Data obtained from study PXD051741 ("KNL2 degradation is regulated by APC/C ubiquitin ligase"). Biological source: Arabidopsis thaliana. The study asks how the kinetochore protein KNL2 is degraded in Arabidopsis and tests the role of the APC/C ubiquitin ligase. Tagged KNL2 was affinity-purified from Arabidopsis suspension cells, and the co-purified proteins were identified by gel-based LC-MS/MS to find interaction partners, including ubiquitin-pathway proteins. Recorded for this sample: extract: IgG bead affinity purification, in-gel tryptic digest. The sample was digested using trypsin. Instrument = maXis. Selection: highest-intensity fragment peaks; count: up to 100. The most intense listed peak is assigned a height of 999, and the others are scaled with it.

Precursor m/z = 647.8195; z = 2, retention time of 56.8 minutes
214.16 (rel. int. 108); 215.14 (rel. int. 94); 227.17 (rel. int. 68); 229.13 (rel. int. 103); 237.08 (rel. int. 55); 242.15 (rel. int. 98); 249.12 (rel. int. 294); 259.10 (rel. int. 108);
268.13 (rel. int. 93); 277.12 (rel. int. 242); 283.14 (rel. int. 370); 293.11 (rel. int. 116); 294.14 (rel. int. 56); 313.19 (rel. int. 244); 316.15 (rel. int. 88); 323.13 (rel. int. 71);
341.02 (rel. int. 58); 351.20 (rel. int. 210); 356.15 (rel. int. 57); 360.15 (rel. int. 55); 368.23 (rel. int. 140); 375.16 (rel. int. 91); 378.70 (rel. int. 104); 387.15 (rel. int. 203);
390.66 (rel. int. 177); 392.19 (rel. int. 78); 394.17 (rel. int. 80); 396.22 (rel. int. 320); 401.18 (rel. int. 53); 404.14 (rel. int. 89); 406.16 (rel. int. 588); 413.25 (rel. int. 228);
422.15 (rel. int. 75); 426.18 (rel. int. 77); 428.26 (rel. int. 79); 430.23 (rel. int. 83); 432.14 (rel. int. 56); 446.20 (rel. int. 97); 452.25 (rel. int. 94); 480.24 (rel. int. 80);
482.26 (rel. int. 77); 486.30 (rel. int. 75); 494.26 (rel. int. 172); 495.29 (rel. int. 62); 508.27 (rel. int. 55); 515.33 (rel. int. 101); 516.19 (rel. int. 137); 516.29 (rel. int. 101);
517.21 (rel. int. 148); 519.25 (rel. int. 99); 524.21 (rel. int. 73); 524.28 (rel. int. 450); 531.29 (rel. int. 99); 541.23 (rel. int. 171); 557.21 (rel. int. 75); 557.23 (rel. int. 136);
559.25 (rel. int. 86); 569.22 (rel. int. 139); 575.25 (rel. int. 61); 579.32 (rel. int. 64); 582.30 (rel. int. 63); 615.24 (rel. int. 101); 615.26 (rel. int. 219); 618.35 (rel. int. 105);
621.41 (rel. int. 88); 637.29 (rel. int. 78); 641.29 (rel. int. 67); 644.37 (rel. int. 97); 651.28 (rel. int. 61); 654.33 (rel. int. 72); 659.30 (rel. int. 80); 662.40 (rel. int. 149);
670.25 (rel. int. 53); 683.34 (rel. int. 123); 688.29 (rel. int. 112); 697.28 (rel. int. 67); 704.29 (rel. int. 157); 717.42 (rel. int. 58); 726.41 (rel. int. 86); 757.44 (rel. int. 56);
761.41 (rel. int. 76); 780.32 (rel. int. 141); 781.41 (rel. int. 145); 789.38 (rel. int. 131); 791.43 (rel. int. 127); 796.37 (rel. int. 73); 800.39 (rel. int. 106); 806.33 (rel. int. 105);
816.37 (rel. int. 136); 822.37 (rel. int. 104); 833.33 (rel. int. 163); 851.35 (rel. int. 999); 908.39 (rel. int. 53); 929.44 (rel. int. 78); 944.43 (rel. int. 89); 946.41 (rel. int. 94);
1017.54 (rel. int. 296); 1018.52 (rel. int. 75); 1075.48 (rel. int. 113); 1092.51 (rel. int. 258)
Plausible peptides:
#1 FEEYPNALQIA (98%)
Formula: C60H87N13O19; Precursor error: +0.3 ppm; Explained intensity: 33%; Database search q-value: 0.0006; Protein: 26S proteasome non-ATPase regulatory subunit 2 homolog A (RPN1A, Q9SIV2); Residues: 254-264; Taxon: Arabidopsis thaliana; Precursor neutral mass: 1293.624 Da; Order taken from the database: F1-E2, P5-N6, L8-Q9, I10-A11
Ion assignments:
* 851.35 = b7
* 406.16 = b3
* 524.28 = internal PNALQ
* 396.22 = internal PNAL
* 249.12 = a2
* 1092.51 = b9
* 313.19 = y3-H2O
* 277.12 = b2
* 833.33 = b7-H2O
* 780.32 = b6
* 569.22 = b4
* 1075.48 = b9-NH3
* 515.33 = y5
* 446.20 = internal YPNA
* 726.41 = y7
* 1018.52 = y9